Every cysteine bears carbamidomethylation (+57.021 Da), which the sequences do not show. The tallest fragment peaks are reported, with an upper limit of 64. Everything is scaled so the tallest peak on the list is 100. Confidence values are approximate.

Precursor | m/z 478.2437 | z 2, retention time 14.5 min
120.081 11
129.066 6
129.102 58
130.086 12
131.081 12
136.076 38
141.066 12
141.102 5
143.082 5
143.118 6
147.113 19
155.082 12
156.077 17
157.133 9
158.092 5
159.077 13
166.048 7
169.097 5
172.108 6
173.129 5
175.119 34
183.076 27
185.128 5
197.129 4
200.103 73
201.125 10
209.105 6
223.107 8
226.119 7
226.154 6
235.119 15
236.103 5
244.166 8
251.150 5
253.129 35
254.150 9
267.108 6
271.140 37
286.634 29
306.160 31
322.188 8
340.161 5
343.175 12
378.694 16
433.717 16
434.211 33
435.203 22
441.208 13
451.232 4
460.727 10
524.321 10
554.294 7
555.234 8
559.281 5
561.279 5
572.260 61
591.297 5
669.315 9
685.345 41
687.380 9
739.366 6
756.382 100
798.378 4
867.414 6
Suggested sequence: AQALHEMR
Posterior probability: 99%
Not ruled out: n/a
Modified residues: none | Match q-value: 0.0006 | Protein match: Lamin-B1 (LMNB1, P20700) | Position in protein: 243-250 | Cleavage: one end was not made by the enzyme
Fragment assignments:
| m/z | ion |
|---|---|
| 175.12 | y1 |
| 306.16 | y2 |
| 435.20 | y3 |
| 572.26 | y4 |
| 286.63 | y4++ |
| 685.35 | y5 |
| 343.18 | y5++ |
| 756.38 | y6 |
| 378.69 | y6++ |
| 200.10 | b2 |
| 271.14 | b3 |
| 158.09 | y1-NH3 |
| 555.23 | y4-NH3 |
| 867.41 | y7-NH3 |
| 433.72 | y7-H2O++ |
| 434.21 | y7-NH3++ |
| 183.08 | b2-NH3 |
| 253.13 | b3-H2O |
| 172.11 | a2 |
| 157.13 | internal AL-CO |
| 185.13 | internal AL |
| 251.15 | internal LH |
| 267.11 | internal HE |
| 322.19 | internal ALH |
| 451.23 | internal ALHE |

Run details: The origin of the sample is Homo sapiens. Proteolysis was carried out with trypsin. Instrument: Orbitrap Exploris 480 (fragmentation by HCD).